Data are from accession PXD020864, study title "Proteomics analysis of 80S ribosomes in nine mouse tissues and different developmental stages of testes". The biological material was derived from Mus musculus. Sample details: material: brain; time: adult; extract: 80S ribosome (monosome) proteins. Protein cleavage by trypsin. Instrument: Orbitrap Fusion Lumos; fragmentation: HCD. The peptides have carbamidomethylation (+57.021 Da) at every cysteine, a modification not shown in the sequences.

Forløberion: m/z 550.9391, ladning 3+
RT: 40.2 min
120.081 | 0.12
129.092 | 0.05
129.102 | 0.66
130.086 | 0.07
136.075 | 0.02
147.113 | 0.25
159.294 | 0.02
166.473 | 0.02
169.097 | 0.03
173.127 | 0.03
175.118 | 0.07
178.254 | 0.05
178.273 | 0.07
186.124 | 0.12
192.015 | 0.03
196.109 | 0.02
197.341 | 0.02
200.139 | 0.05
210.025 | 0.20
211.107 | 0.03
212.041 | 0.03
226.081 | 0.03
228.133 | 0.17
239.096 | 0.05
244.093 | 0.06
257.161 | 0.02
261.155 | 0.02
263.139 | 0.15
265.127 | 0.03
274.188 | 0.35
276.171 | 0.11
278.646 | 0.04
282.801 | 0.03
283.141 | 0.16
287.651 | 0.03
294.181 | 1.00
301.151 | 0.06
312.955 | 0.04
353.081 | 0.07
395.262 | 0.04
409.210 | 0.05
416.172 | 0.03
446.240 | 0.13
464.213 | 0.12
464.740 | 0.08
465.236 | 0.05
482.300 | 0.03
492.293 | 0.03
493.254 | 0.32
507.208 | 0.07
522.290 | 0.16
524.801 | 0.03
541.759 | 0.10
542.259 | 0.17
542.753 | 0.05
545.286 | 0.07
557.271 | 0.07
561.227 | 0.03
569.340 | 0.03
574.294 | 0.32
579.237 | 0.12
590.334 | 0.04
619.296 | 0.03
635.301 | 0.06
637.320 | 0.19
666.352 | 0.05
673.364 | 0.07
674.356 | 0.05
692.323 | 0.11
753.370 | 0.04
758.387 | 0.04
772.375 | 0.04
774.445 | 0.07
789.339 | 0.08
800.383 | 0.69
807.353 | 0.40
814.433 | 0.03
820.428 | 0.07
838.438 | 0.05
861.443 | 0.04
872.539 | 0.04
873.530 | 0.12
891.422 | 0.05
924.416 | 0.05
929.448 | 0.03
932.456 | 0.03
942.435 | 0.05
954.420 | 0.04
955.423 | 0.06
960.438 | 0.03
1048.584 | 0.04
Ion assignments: 175.118 = y1+, 274.188 = y2+, 446.240 = y4+, 574.294 = y5+, 287.651 = y5++, 673.364 = y6+, 861.443 = y8+, 244.093 = b2+, 257.161 = y2-NH3+, 557.271 = y5-NH3+, 278.646 = y5-H2O++, 226.081 = b2-H2O+, 960.438 = b9-H2O+, 120.081 = imm. F
Match: ENAEKFASTVQGDVR
Assignment confidence: 0.99
Calculated monoisotopic mass: 1649.8009 Da
Explained intensity: 15%
Backbone bonds with an ion: 7 of 14
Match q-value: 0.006
Taxon: Mus musculus
Precursor neutral mass: 1649.795 Da